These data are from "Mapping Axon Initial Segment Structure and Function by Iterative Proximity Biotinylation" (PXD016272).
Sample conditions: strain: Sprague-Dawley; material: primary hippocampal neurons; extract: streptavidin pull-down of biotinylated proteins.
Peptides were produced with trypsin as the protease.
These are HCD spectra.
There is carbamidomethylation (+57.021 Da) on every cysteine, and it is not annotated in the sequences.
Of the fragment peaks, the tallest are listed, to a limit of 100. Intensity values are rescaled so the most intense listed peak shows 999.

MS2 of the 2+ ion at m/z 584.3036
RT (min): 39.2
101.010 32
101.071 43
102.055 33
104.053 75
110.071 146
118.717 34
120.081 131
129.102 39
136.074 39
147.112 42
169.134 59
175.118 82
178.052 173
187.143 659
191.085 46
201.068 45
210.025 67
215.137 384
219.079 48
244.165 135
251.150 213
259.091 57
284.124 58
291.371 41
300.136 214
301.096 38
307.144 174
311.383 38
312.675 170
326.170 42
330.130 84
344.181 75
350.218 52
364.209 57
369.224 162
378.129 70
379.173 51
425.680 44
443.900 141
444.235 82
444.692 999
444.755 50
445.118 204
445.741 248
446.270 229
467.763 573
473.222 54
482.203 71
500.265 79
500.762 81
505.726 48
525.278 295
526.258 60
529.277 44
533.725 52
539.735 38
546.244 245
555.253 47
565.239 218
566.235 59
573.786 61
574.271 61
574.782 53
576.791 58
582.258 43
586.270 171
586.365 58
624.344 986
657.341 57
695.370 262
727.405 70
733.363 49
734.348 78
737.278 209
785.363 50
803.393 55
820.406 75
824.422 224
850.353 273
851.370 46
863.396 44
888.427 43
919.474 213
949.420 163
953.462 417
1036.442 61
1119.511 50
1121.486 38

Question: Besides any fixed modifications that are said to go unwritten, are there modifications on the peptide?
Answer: No, there is none to report.

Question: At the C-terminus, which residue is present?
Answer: Arginine (R)

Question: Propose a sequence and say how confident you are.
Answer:
1) TLEEAPSAPPR	very strong

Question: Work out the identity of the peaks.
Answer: 175.118 [y(1)], 369.224 [y(3)], 624.344 [y(6)], 312.675 [y(6)^2+], 695.370 [y(7)], 824.422 [y(8)], 953.462 [y(9)], 215.137 [b(2)], 344.181 [b(3)], 473.222 [b(4)], 326.170 [b(3)-18], 187.143 [a(2)], 330.130 [int(EEA)], 102.055 [imm(E)]

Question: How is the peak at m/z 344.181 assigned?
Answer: The ion at m/z 344.181 is b(3), corresponding to the first 3 residues (TLE), charge 1+.

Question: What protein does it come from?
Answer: Roundabout guidance receptor 1 (Robo1, A0A0G2JW21), residues 785 to 795.

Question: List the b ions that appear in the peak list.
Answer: b2, b3 and b4.

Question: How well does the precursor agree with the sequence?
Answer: The calculated value is m/z 584.3039, and the resulting error is -0.4 ppm.